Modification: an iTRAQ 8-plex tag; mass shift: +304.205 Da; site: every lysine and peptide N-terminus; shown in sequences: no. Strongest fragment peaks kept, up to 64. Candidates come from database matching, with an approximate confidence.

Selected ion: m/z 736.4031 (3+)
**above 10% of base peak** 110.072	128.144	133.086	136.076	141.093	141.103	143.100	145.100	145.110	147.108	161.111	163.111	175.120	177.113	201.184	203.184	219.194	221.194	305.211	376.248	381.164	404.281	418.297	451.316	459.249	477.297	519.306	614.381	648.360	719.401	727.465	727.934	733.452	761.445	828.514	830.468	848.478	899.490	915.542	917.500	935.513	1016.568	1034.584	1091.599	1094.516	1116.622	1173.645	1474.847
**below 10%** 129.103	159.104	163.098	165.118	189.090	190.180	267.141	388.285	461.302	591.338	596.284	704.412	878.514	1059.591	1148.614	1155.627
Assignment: ATGGGLSSVGGGSSTIKY (prob. 0.99)
Theoretical neutral mass: 2206.2055 Da | Mass error: -8.2 ppm | Matched intensity: 52% | Bond coverage: 14 of 17 | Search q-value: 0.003 | Source protein: Keratin, type II cytoskeletal 6B (KRT6B, P04259) | Precursor neutral mass: 2206.187 Da | Specificity: one end was not made by the enzyme
Assignments: 136.076 is Y immonium, 305.211 is cleaved tag, 376.248 is b1, 477.297 is b2, 591.338 is b4, 614.381 is y2, 648.360 is b5, 727.465 is y3, 733.452 is a6, 761.445 is b6, 828.514 is y4, 830.468 is b7-H2O, 848.478 is b7, 915.542 is y5, 917.500 is b8-H2O, 935.513 is b8, 1016.568 is b9-H2O, 1034.584 is b9, 1059.591 is y7, 1091.599 is b10, 1116.622 is y8, 1148.614 is b11, 1155.627 is y9-H2O, 1173.645 is y9

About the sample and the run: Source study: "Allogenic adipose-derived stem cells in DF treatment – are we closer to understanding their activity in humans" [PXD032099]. Origin (species): Homo sapiens. Conditions of this sample: material: wound scraping; clinical group: neuropathic diabetic foot ulcer. The enzyme used for digestion was trypsin. The instrument was Q Exactive. Charge deconvolution was applied to those fragments whose charge was readable.